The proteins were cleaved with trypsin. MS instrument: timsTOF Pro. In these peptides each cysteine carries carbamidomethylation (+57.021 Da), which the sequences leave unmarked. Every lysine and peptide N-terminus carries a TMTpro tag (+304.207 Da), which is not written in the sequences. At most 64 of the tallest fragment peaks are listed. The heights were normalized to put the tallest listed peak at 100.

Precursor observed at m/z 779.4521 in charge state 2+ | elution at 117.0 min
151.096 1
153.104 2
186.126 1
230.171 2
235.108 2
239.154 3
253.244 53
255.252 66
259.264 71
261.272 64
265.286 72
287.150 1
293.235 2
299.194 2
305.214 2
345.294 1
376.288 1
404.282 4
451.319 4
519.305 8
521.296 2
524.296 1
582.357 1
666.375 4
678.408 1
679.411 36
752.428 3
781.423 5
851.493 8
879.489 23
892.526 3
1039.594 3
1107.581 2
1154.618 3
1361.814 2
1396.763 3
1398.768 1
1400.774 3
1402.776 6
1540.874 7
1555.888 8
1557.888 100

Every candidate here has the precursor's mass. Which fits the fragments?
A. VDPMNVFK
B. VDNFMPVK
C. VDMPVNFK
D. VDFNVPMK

Choose D, VDFNVPMK. Matched b and y ions per candidate: 6 for A, 6 for B, 6 for C and 11 for D.

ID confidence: very strong
Fragment ions: whole tag = 305.214 | a1+ = 376.288 | b1+ = 404.282 | y1+ = 451.319 | b2+ = 519.305 | y2+ = 582.357 | b3+ = 666.375 | y3+ = 679.411 | a5+ = 851.493 | b5+ = 879.489 | y5+ = 892.526 | y6+ = 1039.594 | b7+ = 1107.581 | y7+ = 1154.618 | precursor+ = 1557.888